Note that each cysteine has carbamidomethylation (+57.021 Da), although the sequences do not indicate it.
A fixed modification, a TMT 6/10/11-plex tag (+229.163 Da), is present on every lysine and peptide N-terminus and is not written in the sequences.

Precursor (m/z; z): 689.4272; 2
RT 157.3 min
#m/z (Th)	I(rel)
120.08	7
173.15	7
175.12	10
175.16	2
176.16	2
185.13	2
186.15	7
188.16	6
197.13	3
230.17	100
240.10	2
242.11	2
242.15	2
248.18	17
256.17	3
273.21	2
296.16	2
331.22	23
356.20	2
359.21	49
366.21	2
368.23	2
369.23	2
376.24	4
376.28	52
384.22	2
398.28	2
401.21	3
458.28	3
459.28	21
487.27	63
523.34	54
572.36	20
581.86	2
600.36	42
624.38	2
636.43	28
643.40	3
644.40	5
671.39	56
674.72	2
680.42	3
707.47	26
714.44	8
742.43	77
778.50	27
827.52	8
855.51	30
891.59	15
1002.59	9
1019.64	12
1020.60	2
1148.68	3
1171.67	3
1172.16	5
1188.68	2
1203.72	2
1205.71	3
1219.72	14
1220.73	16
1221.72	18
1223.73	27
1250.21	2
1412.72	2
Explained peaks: y1 +K at 376.28; y2 +F at 523.34; y3 +I at 636.43; y4 +A at 707.47; y5 +A at 778.50; y6 +L at 891.59; y7 +Q at 1019.64; b1 +E at 359.21; b2 +Q at 487.27; b3 +L at 600.36; b4 +A at 671.39; b5 +A at 742.43; b6 +I at 855.51; b7 +F at 1002.59; a1 at 331.22; a2 at 459.28; a3 at 572.36; a4 at 643.40; a5 at 714.44; a6 at 827.52; p-H2O 2+ at 680.42; int LA at 185.13; int QL at 242.15; int LAA at 256.17; int QLAA at 384.22; F immonium at 120.08; cleaved tag at 230.17
Possible identities:
* EQLAAIFK, 0.99
Mods: only the fixed ones
Backbone bonds with an ion: 7 of 7
Source protein: Matrix-remodeling-associated protein 7 (MXRA7, P84157)
Position in protein: 171-178
Species: Homo sapiens
Measured neutral mass: 1376.840 Da
Order not fixed by the main ion series: none

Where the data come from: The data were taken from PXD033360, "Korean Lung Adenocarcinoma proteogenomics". Source organism: Homo sapiens. Experimental condition: material: lung tissue; clinical group: never-smoker lung adenocarcinoma without EGFR or ALK alteration; extract: tryptic peptides, high-pH reversed-phase fraction, global proteome; fraction: 19. Digest: trypsin. Tandem mass spectra were obtained on Q Exactive by means of HCD fragmentation.